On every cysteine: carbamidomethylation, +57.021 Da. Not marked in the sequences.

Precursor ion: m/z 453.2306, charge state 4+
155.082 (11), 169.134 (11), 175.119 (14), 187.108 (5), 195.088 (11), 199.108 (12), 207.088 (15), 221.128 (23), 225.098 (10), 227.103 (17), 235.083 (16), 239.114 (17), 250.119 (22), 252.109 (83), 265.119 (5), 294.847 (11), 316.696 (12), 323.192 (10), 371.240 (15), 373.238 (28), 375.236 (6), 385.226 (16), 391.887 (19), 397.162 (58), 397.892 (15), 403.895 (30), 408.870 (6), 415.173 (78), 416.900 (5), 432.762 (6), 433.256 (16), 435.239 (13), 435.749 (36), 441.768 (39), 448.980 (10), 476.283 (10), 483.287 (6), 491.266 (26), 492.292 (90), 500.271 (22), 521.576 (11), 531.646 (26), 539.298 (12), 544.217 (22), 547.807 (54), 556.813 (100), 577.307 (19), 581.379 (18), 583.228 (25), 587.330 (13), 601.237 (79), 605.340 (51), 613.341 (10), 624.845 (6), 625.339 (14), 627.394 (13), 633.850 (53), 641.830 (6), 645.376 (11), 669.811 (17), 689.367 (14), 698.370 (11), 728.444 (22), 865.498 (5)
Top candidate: HNYEGPETHTSLRRL
Estimated confidence: 0.99
Modifications: none
Elemental formula: C77H120N26O25
Calculated mass: 1808.8918 Da
Precursor error: +0.8 ppm
Matched intensity: 67%
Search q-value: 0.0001
Order taken from the database: H1-N2, T10-L15
Annotated peaks:
mz,ion
155.08,int(GP)
199.11,int(PE-CO)
227.10,int(PE)
235.08,b2-NH3
239.11,int(TH)
252.11,b2
294.85,y7^3+
373.24,y6^2+
397.16,b3-H2O
403.90,y10^3+
415.17,b3
432.76,y7-H2O^2+
433.26,y7-NH3^2+
441.77,y7^2+
483.29,y8-H2O^2+
492.29,y8^2+
544.22,b4
547.81,y9-H2O^2+
556.81,y9^2+
583.23,b5-H2O
601.24,b5
605.34,y10^2+
624.85,y11-H2O^2+
625.34,y11-NH3^2+
627.39,y5-NH3
633.85,y11^2+
689.37,y12-H2O^2+
698.37,y12^2+
728.44,y6-NH3
865.50,y7-NH3

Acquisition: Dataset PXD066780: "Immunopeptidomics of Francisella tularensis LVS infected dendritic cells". Digestion protocol: none (no protease). Recorded on Q Exactive.